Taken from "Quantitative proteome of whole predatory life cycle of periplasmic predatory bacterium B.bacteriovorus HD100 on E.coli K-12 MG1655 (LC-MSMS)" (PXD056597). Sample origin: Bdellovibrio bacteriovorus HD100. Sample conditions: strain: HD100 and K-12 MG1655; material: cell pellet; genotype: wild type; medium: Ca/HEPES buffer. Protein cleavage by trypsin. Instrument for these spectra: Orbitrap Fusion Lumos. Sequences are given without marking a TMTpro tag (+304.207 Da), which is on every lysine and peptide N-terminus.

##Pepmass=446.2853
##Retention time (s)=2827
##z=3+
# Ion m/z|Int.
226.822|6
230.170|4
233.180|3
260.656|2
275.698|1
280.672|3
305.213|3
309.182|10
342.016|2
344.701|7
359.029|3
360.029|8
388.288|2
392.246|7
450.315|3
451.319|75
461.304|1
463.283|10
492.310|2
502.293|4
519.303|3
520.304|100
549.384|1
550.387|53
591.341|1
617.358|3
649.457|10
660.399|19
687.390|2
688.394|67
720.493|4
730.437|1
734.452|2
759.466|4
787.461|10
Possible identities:
1) SAGPAVVK	secure, 99%
Elemental formula: C48[13C]14H107N11[15N]4O16 | Matched intensity: 85% | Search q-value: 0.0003 | Source protein: Small ribosomal subunit protein uS2 (rpsB, Q6MGY6) | Location: 273-280 | Observed mass: 1335.834 Da | Order taken from the database: none
What each peak is: 451.319: y1, 550.387: y2, 275.698: y2^2+, 649.457: y3, 720.493: y4, 392.246: b1, 463.283: b2, 520.304: b3, 617.358: b4, 688.394: b5, 787.461: b6, 502.293: b3-18, 492.310: a3, 660.399: a5, 759.466: a6, 305.213: tag ion